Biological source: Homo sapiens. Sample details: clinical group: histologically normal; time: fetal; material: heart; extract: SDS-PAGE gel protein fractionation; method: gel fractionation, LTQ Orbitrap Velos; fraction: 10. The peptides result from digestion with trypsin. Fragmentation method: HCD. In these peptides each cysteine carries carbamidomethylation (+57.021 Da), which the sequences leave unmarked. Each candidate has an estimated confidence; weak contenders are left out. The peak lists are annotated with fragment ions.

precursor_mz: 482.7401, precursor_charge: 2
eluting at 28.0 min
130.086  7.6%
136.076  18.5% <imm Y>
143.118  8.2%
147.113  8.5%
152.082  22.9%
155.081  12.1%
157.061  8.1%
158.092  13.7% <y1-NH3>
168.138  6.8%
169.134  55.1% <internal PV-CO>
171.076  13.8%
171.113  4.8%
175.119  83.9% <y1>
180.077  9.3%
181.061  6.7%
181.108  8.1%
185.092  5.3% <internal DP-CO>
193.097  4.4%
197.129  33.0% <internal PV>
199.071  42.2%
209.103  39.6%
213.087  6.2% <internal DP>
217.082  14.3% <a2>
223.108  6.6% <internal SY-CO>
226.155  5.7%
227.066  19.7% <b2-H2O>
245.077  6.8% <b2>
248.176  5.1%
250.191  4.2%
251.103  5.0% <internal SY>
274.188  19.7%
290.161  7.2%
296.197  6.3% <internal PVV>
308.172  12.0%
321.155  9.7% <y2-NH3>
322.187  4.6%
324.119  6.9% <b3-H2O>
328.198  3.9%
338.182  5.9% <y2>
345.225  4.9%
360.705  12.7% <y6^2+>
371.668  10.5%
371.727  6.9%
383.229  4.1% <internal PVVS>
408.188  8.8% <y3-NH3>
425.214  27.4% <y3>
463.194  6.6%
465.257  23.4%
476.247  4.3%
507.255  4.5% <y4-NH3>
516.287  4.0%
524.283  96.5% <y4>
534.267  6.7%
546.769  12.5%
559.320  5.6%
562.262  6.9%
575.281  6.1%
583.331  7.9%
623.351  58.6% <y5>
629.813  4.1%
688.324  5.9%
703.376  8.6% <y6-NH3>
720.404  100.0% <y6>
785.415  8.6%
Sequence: [+42.0106]-SDPVVSYR
Match probability: 99%
Monoisotopic mass: 963.4662 Da
Mass error: -0.5 ppm
Backbone bonds with an ion: 6 of 7
Protein's organism: Homo sapiens
Order not shown by the fragments: S1-D2